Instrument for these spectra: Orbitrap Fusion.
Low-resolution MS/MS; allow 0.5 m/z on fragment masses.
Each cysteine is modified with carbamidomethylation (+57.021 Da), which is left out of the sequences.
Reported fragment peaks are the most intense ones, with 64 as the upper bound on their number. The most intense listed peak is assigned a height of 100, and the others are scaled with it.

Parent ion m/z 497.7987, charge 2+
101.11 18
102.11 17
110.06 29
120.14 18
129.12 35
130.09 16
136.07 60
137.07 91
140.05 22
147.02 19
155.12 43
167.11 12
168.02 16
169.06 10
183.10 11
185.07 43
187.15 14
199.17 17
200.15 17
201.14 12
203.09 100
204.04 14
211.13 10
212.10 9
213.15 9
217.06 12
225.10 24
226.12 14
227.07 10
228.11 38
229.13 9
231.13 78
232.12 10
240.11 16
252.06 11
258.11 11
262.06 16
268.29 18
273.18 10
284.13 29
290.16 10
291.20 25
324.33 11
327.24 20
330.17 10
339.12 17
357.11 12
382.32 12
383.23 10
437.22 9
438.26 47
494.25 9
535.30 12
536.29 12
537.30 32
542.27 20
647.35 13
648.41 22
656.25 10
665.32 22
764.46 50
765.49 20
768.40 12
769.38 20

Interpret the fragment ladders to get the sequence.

The precursor ion (m/z 497.7987, charge 2+) has a neutral mass of 993.583 Da.

y series | from C-terminus | start H2O + H+ (19.018):
y ion 155.12: +136.10 = a gap (residues unknown)
y ion 291.20: +136.08 = a gap (residues unknown)
y ion 438.26: +147.06 = F
y ion 537.30: +99.04 = V
y ion 665.32: +128.02 = K/Q
y ion 764.46: +99.14 = V
Remainder from the last y ion to MH+: 230.13 = a gap that could be D + D, or E + T, or M + V

The b ions, taken from the N-terminus, build up from a proton (1.007):
b2 231.13: +230.12 = a gap that could be D + D, or E + T, or M + V
b3 330.17: +99.04 = V

Partial sequence: (230.12 Da)V(K/Q)VF(136.08 Da)(136.10 Da).

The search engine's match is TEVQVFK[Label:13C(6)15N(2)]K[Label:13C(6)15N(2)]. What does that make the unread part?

TE weighs 230.090, for the gap of 230.12.
K[Label:13C(6)15N(2)] weighs 136.109, for the gap of 136.08.
K[Label:13C(6)15N(2)] weighs 136.109, for the gap of 136.10.
The peptide's calculated mass is 993.583 Da.

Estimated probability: 0.99
Peak assignments: 203.09 -> a_2; 137.07 -> y_1-H2O; 231.13 -> b_2; 764.46 -> y_6; 438.26 -> y_3; 155.12 -> y_1; 537.30 -> y_4; 291.20 -> y_2; 665.32 -> y_5; 648.41 -> y_5-NH3; 765.49 -> y_6 M+1; 120.14 -> immonium F; 273.18 -> y_2-H2O; 330.17 -> b_3